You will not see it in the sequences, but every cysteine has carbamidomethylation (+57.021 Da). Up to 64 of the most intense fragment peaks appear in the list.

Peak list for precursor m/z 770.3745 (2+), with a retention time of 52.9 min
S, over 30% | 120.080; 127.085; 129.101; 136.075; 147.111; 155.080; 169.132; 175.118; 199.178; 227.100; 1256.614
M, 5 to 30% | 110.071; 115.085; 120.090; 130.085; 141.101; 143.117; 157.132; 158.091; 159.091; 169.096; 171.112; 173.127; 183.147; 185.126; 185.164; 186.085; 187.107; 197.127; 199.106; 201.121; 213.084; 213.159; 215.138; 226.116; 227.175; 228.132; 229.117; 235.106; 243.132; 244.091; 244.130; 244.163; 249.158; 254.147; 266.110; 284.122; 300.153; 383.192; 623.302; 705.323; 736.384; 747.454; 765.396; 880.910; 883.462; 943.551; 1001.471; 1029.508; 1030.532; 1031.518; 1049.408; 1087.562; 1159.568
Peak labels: 175.118 [y1 +R], 623.302 [y5], 736.384 [y6 +I], 883.462 [y7 +F], 1030.532 [y8 +F], 1159.568 [y9 +E], 1256.614 [y10 +P], 155.080 [b2 +GP], 284.122 [b3 +E], 158.091 [y1-NH3], 266.110 [b3-H2O], 127.085 [a2], 120.080 [imm(F)]
Assignment: GPEPEFFIFDSVR
Est. probability: 0.99
Modified residues: none
Calculated mass: 1538.7405 Da
Error: -4.0 ppm
Matched intensity: 30%
Bonds covered: 8 of 12
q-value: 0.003
Neutral mass: 1538.734 Da
Peptide ends: one end was not made by the enzyme
Order not fixed by the main ion series: G1-P2, F9-V12

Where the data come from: Sample conditions: organism: human gut metagenome; material: feces (ex vivo cultured gut microbiota). For digestion, trypsin was used. The instrument in this experiment was Orbitrap Exploris 480; ions were fragmented by HCD.